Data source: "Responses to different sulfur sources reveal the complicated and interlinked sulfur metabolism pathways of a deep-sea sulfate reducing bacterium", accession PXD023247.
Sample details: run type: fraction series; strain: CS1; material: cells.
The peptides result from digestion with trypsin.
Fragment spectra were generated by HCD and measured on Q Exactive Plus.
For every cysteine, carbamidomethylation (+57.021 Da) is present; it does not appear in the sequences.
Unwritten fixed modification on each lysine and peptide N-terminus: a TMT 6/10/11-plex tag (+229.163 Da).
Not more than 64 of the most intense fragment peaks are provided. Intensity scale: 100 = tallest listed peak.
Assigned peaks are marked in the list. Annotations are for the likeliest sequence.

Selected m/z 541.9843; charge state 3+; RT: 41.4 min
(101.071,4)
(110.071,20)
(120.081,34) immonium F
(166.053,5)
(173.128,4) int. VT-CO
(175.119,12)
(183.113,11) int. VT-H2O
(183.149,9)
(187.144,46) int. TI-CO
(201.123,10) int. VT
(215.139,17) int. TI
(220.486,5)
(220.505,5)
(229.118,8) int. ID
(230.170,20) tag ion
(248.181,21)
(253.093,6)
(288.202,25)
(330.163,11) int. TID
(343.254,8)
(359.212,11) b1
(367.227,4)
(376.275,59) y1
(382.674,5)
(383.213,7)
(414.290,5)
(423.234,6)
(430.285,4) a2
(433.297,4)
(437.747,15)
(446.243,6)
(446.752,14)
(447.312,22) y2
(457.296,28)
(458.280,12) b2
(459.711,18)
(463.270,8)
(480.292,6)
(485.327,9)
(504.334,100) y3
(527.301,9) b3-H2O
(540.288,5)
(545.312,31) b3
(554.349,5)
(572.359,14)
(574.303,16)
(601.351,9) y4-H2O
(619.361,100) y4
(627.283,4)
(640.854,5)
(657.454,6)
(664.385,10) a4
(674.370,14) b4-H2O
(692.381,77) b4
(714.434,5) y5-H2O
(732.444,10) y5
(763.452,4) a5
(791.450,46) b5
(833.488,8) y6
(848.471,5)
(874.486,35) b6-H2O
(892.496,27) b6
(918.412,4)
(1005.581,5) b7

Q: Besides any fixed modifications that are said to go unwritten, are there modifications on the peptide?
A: No, nothing to report.

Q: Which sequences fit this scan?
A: EVSFVTIDGAK
Assignment confidence: almost certain, 99%

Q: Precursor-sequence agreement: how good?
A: Theory gives m/z 541.9834; the error is then +1.6 ppm.

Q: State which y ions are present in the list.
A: y1, y2, y3, y4, y5 and y6.